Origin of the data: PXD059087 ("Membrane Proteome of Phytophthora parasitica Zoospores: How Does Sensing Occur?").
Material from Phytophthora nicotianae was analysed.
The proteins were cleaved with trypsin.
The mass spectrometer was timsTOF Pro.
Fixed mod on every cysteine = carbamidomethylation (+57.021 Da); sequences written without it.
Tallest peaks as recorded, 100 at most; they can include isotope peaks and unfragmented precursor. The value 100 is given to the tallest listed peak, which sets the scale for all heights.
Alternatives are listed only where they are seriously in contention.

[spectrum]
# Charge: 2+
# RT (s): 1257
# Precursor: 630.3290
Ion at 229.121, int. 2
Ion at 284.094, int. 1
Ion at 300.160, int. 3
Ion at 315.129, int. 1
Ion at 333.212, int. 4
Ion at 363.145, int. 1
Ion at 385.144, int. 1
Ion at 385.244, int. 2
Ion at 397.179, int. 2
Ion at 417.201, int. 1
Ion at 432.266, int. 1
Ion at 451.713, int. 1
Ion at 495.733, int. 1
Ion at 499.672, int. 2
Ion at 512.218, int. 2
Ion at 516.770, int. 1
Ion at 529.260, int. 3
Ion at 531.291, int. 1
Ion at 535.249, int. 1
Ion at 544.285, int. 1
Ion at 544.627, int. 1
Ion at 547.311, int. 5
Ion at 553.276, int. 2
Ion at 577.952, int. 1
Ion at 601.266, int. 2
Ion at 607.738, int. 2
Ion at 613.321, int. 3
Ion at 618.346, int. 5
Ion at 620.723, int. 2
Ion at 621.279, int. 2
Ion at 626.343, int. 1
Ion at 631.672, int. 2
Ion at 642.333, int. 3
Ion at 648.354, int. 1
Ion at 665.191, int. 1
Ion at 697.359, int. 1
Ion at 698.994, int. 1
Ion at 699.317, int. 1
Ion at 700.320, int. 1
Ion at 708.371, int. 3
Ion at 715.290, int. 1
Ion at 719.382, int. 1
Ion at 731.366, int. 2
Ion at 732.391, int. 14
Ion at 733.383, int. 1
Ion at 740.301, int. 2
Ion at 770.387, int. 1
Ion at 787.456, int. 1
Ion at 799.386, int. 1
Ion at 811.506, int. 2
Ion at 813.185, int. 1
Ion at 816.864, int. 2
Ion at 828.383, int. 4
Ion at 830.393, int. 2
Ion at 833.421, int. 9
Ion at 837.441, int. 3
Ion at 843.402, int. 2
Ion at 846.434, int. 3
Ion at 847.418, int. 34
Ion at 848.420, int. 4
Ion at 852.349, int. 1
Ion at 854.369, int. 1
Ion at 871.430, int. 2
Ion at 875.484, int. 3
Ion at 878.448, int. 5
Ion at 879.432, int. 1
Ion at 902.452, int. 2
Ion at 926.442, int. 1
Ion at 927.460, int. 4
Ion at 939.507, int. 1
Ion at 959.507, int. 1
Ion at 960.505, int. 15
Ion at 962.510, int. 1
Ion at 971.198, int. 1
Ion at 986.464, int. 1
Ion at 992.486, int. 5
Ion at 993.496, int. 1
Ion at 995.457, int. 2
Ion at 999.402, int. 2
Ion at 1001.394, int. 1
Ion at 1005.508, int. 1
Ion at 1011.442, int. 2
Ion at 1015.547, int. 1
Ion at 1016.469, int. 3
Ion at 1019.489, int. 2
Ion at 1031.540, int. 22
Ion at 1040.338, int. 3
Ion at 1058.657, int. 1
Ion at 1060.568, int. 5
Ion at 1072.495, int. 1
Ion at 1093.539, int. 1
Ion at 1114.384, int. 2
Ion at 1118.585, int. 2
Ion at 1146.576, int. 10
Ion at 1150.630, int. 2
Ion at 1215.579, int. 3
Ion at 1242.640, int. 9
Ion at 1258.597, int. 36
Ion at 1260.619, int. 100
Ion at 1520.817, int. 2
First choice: IDALDNADVVSK 99%
Monoisotopic mass: 1258.6405 Da
Mass error: +2.3 ppm
Share of listed intensity explained: 30%
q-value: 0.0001
Residues the ladder does not order: V10-K12
Identified fragments: 847.418 [y8], 1031.540 [y10], 960.505 [y9], 732.391 [y7], 1146.576 [y11], 618.346 [y6], 547.311 [y5], 848.420 [y8 isotope], 828.383 [b8], 927.460 [b9], 333.212 [y3], 300.160 [b3], 830.393 [y8-NH3], 229.121 [b2]
Likely also present: HENPFDMQIK/2 at m/z 629.80, with 740.301 [b6], 878.448 [y7], 992.486 [y8], 999.402 [b8]